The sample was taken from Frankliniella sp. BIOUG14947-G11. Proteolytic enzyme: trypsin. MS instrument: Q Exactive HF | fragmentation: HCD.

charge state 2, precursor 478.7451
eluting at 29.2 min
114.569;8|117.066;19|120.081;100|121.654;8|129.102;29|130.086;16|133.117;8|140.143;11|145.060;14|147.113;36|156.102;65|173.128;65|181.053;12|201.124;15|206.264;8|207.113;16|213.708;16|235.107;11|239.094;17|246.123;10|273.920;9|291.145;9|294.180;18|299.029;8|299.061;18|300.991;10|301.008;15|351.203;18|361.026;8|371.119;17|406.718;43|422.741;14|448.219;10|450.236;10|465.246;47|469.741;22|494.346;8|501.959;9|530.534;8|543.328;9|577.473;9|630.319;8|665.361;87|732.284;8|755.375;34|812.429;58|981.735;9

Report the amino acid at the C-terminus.
K, lysine.

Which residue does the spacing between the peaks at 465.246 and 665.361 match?
The interval measures 200.115 and matches lysine (K) with lactylation, residue mass 200.116.

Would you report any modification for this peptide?
Yes, record lactylation on K4.

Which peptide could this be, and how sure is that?
1. GSFK[+72.0211]NGFK, probability 0.90

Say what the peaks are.
a2 = 117.066 | Imm-F = 120.081 | y1-H2O = 129.102 | y1-NH3 = 130.086 | b2 = 145.060 | y1 = 147.113 | int SF-CO = 207.113 | int SF = 235.107 | y2 = 294.180 | y3 = 351.203 | y6++ = 406.718 | y4-NH3 = 448.219 | y7++ = 450.236 | y4 = 465.246 | prec-H2O++ = 469.741 | y5 = 665.361 | y6 = 812.429

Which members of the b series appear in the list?
b2.